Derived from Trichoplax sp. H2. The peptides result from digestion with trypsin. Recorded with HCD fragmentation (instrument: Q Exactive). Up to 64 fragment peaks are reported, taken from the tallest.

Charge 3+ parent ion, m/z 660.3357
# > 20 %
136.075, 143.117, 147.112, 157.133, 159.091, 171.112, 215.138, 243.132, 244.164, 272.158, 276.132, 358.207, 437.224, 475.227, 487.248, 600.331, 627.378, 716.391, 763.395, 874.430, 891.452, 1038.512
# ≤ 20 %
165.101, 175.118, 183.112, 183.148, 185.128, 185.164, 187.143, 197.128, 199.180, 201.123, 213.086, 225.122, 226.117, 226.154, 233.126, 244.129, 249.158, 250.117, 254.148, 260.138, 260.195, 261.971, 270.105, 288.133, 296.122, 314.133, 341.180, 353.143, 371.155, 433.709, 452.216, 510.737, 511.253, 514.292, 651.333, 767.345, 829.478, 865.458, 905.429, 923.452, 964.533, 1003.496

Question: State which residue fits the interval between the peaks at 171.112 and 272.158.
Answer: The distance between the peaks is 101.046, which fits the residue mass of threonine (T), 101.048.

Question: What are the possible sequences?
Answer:
1. GITWGPDTLFQYLENPK: 99%

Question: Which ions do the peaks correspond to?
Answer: 136.075 is immonium Y, 143.117 is a2, 147.112 is y1, 159.091 is immonium W, 171.112 is b2, 187.143 is int IT-CO, 197.128 is int IT-H2O, 213.086 is int PD, 215.138 is int IT, 225.122 is int LE-H2O, 226.154 is y2-H2O, 243.132 is int LE, 244.129 is y4^2, 244.164 is y2, 254.148 is b3-H2O, 260.138 is int TW-CO, 270.105 is int GPD, 272.158 is b3, 276.132 is int FQ, 288.133 is int TW, 296.122 is int PDT-H2O, 314.133 is int PDT, 341.180 is y3-NH3, 358.207 is y3, 371.155 is int GPDT, 437.224 is y7-H2O^2, 487.248 is y4, 511.253 is y8-NH3^2, 600.331 is y5, 763.395 is y6, 874.430 is y7-NH3, 891.452 is y7, 923.452 is b9-H2O, 1038.512 is y8